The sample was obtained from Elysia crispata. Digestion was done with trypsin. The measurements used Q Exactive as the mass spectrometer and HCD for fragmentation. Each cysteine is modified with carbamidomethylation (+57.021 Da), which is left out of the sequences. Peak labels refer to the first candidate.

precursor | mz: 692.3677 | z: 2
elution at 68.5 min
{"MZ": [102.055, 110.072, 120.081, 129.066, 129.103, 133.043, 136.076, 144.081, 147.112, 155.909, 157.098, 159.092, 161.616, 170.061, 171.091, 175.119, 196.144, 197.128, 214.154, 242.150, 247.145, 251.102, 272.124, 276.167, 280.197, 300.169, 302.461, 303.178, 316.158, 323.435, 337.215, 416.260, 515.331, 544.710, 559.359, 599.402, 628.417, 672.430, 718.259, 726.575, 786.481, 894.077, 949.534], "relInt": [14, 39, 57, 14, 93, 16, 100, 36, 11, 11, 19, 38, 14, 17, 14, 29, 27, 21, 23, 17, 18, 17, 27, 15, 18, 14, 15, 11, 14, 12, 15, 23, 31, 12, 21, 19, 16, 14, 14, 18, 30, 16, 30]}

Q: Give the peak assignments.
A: a2 129.103 | imm(Y) 136.076 | b2 157.098 | y1 175.119 | b3 272.124 | y2 276.167 | y5 559.359 | y6 672.430 | y7 786.481 | y8 949.534

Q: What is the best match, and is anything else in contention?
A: GVDYYNILGLTR
Posterior probability: 0.99

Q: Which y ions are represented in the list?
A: y1, y2, y5, y6, y7 and y8.

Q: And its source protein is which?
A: DnaJ homolog subfamily B member 13 (RRG08_017207, A0AAE0ZWF9), residues 2 to 13.

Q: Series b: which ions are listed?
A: b2 and b3.